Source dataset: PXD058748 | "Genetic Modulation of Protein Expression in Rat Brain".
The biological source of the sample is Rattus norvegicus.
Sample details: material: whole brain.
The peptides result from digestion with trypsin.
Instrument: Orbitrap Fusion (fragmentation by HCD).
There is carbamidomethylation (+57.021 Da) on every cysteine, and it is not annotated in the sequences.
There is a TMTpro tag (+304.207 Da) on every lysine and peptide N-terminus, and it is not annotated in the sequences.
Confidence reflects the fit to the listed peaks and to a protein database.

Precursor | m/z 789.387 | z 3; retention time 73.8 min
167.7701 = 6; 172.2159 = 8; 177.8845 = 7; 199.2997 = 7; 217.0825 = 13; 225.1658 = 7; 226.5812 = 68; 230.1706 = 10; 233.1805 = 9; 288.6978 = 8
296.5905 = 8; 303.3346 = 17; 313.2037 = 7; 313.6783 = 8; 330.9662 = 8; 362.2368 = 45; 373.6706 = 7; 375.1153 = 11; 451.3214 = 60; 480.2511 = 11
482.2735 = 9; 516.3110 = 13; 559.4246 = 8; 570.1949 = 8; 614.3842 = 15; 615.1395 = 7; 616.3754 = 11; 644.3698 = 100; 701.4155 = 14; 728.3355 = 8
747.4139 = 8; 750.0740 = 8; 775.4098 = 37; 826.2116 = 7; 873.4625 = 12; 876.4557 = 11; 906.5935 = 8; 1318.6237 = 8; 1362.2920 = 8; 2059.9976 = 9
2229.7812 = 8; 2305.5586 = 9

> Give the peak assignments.
451.3214 y1 +K, 614.3842 y2 +Y, 701.4155 y3 +S, 873.4625 y5 +GD, 362.2368 b1 +G, 516.3110 b3 +PG, 644.3698 b4 +Q, 775.4098 b5 +M, 876.4557 b6 +T, 616.3754 a4, 747.4139 a5, 217.0825 int. DT, 375.1153 int. DGDS

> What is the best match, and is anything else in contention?
GPGQMTTNADTDGDSYK
Estimated probability: 0.99

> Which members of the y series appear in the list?
y1, y2, y3 and y5.